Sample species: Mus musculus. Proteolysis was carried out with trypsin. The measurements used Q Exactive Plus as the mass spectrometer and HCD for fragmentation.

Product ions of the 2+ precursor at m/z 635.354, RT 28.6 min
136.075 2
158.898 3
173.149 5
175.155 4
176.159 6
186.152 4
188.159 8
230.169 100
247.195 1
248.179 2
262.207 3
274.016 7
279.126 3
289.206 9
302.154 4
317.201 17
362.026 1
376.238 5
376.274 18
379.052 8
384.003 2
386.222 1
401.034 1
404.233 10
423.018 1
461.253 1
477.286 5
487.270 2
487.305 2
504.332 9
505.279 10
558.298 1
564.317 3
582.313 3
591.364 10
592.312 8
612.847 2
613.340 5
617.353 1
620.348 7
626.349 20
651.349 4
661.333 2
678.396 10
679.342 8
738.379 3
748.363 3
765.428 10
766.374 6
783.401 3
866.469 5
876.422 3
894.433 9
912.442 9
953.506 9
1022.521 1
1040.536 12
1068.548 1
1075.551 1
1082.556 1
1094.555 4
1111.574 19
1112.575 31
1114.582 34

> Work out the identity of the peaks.
230.17 cleaved tag; 289.21 a1; 317.20 b1; 376.24 a2; 376.27 y1; 386.22 b2-H2O; 404.23 b2; 477.29 a3; 487.27 b3-H2O; 487.31 y2-NH3; 504.33 y2; 505.28 b3; 564.32 a4; 591.36 y3; 592.31 b4; 626.35 p-H2O^2; 651.35 a5; 661.33 b5-H2O; 678.40 y4; 679.34 b5; 738.38 a6; 748.36 b6-H2O; 765.43 y5; 766.37 b6; 866.47 y6; 876.42 b7-H2O; 894.43 b7; 953.51 y7

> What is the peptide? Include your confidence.
[+229.1629]-SSTSSSQK[+229.1629] (0.99)